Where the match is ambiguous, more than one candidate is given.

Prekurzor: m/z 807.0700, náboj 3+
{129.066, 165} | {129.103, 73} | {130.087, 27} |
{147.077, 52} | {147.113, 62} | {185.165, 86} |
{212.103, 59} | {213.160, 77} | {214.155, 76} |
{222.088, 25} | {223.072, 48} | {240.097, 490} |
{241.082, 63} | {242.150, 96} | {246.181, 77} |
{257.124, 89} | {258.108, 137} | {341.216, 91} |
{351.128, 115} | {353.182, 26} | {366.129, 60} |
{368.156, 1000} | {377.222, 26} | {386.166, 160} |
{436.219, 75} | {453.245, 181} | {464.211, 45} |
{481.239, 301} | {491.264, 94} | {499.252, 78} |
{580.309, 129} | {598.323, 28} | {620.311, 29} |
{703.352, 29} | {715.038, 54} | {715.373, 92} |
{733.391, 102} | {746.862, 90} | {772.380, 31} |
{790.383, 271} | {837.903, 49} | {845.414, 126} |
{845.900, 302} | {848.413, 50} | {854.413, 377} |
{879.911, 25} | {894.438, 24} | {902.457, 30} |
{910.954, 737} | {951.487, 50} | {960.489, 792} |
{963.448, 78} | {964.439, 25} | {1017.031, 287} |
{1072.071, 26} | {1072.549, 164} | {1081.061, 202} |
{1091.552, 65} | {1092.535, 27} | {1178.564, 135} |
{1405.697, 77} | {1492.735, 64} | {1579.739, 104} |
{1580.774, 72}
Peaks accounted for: 147.113 is y1 +K | 246.181 is y2 +V | 377.222 is y3 +M | 491.264 is y4 +N | 620.311 is y5 +E | 733.391 is y6 +I | 848.413 is y7 +D | 963.448 is y8 +D | 1091.552 is y9 +K | 1178.564 is y10 +S | 1405.697 is y13 +GGL | 703.352 is y13++ | 1492.735 is y14 +S | 746.862 is y14++ | 790.383 is y15++ +S | 854.413 is y16++ +Q | 910.954 is y17++ +I | 960.489 is y18++ +V | 1017.031 is y19++ +I | 1081.061 is y20++ +Q | 258.108 is b2 +EQ | 386.166 is b3 +Q | 499.252 is b4 +I | 598.323 is b5 +V | 129.103 is y1-H2O | 130.087 is y1-NH3 | 715.373 is y6-H2O | 845.414 is y16-H2O++ | 845.900 is y16-NH3++ | 951.487 is y18-H2O++ | 1072.549 is y20-NH3++ | 240.097 is b2-H2O | 241.082 is b2-NH3 | 368.156 is b3-H2O | 481.239 is b4-H2O | 580.309 is b5-H2O | 185.165 is int IV-CO | 213.160 is int IV | 214.155 is int QI-CO | 242.150 is int QI | 257.124 is int QQ | 341.216 is int QIV
Plausible peptides:
  EQQIVIQSSGGLSKDDIENMVK at M+1 (0.90)
Mods: none | Molecular formula: C101H172N28O38S | Theoretical neutral mass: 2417.2108 Da | Matched intensity: 85% | Cleavages seen: 18 of 21 | Measured neutral mass: 2418.188 Da (M+1 peak) | Order not fixed by the main ion series: E1-Q2, G10-L12

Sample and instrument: The analysed material came from Homo sapiens. Cleavage enzyme: trypsin. Peptides were fragmented with HCD.